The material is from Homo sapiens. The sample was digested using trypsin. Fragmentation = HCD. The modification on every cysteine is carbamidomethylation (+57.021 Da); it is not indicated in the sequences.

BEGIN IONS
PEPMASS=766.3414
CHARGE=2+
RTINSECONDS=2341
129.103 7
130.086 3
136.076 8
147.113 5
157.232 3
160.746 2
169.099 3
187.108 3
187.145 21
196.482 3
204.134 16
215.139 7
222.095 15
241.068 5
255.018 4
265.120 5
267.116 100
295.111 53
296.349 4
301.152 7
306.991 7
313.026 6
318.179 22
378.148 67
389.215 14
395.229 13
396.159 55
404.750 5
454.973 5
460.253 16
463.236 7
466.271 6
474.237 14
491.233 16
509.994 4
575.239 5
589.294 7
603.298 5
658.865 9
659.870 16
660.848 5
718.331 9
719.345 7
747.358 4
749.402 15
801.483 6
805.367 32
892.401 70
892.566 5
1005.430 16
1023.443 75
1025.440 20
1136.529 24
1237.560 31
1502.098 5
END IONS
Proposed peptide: MYTIMSSEEAANGK [very strong]
Monoisotopic mass: 1530.6694 Da
Taxon: Homo sapiens
Precursor neutral mass: 1530.668 Da
Order not fixed by the main ion series: M1-Y2
Assigned peaks: y1 (147.113), y2 (204.134), y3 (318.179), y4 (389.215), y5 (460.253), y6 (589.294), y7 (718.331), y8 (805.367), y9 (892.401), y10 (1023.443), y11 (1136.529), b2 (295.111), b3 (396.159), y1-18 (129.103), y1-17 (130.086), y2-17 (187.108), y3-17 (301.152), y10-18 (1005.430), b3-18 (378.148), b4-18 (491.233), a2 (267.116), internal TI-28 (187.145), internal TI (215.139), internal YT (265.120), imm(Y) (136.076)